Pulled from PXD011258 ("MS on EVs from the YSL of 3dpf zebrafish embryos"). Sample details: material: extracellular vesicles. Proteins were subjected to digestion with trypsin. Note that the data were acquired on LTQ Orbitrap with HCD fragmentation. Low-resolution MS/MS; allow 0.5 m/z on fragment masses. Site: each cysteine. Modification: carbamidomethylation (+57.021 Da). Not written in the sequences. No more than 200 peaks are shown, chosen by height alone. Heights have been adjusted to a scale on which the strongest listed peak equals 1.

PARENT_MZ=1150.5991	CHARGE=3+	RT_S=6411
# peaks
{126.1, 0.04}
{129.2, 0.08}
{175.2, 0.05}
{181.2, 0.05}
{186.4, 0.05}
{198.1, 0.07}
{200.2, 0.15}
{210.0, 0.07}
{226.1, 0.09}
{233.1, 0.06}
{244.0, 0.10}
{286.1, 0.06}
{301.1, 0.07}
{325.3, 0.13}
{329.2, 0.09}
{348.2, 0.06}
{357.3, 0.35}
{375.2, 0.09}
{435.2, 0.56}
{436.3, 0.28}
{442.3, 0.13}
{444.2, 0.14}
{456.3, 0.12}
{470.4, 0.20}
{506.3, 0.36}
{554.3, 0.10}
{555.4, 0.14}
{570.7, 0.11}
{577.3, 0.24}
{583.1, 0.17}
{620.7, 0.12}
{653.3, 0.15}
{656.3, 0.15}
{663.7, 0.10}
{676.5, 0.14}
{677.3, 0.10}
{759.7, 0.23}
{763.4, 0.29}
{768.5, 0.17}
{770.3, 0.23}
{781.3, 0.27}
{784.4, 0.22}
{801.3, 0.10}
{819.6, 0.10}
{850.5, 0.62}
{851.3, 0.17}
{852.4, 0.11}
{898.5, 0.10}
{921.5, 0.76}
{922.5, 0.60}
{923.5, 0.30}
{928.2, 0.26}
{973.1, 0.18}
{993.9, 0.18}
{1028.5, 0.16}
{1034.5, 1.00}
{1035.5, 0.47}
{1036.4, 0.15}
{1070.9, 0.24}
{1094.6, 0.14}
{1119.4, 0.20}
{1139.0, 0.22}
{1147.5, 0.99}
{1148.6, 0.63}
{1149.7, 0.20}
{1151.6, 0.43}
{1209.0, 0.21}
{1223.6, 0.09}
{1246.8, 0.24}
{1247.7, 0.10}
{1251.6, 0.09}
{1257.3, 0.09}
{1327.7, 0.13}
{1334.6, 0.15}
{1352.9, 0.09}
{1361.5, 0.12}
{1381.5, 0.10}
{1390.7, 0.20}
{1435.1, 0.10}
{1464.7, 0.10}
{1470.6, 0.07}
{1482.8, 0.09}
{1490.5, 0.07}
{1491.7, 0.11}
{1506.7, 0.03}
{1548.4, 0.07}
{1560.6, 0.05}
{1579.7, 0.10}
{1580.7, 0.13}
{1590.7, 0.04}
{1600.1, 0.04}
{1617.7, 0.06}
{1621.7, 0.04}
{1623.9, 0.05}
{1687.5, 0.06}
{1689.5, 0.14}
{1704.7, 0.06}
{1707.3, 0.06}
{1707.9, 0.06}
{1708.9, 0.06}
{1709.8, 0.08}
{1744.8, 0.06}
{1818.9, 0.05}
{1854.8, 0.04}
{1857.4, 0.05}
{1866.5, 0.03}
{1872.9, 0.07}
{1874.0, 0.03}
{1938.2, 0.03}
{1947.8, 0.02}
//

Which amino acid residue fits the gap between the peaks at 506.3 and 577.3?
Gap of 71.0 observed, consistent with residue mass 71.0 for alanine (A).

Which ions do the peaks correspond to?
y1	175.2
y3	435.2
y4	506.3
y5	577.3
y6	676.5
y7	763.4
y8	850.5
y9	921.5
y10	1034.5
y11	1147.5
y12	1246.8
y17	1707.9
b3	357.3
b4	470.4
b11	1251.6
b12	1352.9
b14	1579.7
b17(2+)	973.1
b22(2+)	1209.0
b6-17	653.3
a3	329.2
a4	442.3
a5	555.4
y14 or y26(2+)	1390.7
y8+i	851.3
y10+i	1035.5
y11+i	1148.6
y12+i	1247.7
y17+i	1708.9

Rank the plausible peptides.
IENILSEKPQVTQVYSDDGSVIIASSVAAPYR
Match probability: 99%
Could also be: none found

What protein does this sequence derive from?
Paraoxonase (pon2, Q6NXA5), residues 306 to 337.

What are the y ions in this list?
y1, y3, y4, y5, y6, y7, y8, y9, y10, y11, y12 and y17.